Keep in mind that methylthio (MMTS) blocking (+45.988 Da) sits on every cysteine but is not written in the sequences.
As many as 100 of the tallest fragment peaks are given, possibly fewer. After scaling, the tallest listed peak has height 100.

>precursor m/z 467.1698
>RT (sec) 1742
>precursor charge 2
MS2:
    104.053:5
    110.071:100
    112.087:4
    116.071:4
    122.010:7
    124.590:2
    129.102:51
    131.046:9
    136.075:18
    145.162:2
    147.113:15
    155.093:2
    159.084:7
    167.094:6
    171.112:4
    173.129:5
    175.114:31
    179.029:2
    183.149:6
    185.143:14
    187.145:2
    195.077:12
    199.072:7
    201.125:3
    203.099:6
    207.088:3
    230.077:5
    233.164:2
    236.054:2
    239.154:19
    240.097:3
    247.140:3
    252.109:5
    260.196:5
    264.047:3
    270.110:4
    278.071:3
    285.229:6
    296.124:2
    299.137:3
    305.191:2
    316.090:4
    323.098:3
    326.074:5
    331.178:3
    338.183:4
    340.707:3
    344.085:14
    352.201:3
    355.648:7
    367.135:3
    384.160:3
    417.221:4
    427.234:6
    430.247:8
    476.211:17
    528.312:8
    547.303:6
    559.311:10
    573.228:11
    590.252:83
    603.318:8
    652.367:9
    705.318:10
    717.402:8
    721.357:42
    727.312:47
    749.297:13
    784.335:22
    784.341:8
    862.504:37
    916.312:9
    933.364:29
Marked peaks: 476.211 is y4, 590.252 is y5, 727.312 is y6, 784.335 is y7, 344.085 is b3, 573.228 is y5-NH3, 355.648 is y6-NH3++, 384.160 is y7-NH3++, 326.074 is b3-H2O, 122.010 is a1, 179.029 is a2, 316.090 is a3, 367.135 is int(HND), 110.071 is imm H, 112.087 is imm R-NH3
Possible peptides:
- CGHNDGER (98%)
Precursor mass error: +2.3 ppm
Explained intensity: 39%
Backbone bonds with an ion: 4 of 7
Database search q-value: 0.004
Cleavage: one end was not made by the enzyme

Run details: The origin of the sample is Acipenser baerii. Cleavage enzyme: trypsin. The instrument in this experiment was Orbitrap Exploris 480.